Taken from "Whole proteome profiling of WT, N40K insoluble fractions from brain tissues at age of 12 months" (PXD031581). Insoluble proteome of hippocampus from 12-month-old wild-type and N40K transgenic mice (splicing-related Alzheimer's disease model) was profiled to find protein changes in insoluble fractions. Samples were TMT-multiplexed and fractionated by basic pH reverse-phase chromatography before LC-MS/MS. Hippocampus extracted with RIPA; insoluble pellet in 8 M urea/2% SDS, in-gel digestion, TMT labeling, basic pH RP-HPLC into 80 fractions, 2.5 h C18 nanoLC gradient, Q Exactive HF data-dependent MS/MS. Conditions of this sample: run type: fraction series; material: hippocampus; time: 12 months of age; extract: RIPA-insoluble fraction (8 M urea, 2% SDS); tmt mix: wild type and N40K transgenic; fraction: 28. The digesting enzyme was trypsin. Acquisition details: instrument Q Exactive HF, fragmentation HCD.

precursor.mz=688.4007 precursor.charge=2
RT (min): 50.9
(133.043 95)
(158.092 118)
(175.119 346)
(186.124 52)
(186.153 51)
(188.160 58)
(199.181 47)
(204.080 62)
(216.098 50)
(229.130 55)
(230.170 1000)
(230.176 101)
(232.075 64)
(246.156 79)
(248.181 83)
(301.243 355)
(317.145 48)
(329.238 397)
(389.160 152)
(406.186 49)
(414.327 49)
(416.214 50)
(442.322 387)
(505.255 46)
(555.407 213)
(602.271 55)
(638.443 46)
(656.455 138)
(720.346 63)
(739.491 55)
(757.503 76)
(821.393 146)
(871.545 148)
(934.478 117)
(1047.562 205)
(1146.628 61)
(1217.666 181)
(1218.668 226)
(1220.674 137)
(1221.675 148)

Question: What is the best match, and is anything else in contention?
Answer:
- (+229.16)-VLITTNVC(+57.02)AR (almost certain)

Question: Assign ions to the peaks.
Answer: cleaved tag (230.170), b1 (329.238), b2 (442.322), a1 (301.243), y1 (175.119), b3 (555.407), y9 (1047.562), y3-NH3 (389.160), b6 (871.545), y7 (821.393), b4 (656.455), y1-NH3 (158.092), y8 (934.478), immonium C(cam) (133.043), y2 (246.156), b5 (757.503), C(+57.02)A internal (232.075), y6 (720.346), C(+57.02)A-CO internal (204.080), y5-NH3 (602.271), b5-H2O (739.491), y2-NH3 (229.130), TTNV internal (416.214), TN internal (216.098), a2 (414.327), y3 (406.186), TTN internal (317.145), b4-H2O (638.443), y4 (505.255)

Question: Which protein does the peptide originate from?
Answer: ATP-dependent RNA helicase DDX25 (Ddx25, Q9QY15), residues 392 to 401.

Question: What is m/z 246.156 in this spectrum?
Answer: The m/z 246.156 peak is y2, meaning the last 2 residues (AR), charge 1+.